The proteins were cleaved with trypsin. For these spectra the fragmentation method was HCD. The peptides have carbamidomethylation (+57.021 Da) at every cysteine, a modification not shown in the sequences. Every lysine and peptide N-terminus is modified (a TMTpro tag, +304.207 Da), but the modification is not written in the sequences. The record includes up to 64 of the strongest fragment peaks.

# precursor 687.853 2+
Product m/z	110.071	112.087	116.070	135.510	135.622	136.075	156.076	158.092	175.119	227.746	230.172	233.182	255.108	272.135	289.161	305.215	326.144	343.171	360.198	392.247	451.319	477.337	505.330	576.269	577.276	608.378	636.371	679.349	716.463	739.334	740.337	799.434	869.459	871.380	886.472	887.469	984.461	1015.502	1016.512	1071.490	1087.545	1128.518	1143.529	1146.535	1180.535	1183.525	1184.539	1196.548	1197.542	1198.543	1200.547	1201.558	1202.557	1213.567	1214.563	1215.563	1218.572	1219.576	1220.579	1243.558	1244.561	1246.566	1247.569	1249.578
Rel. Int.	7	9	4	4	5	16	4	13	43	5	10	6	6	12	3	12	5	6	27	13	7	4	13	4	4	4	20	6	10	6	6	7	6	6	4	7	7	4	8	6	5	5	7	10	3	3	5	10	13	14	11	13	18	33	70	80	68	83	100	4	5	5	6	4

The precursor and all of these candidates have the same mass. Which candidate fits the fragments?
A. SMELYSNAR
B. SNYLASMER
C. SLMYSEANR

Result: C, SLMYSEANR.

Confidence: confident, 99%
Peak identities: [(112.087, "immonium R-NH3"), (136.075, "immonium Y"), (158.092, "y1-NH3"), (175.119, "y1"), (272.135, "y2-NH3"), (289.161, "y2"), (305.215, "whole tag"), (343.171, "y3-NH3"), (360.198, "y3"), (392.247, "b1"), (477.337, "a2"), (505.330, "b2"), (576.269, "y5"), (608.378, "a3"), (636.371, "b3"), (679.349, "prec-NH3^2"), (739.334, "y6"), (799.434, "b4"), (886.472, "b5"), (1015.502, "b6")]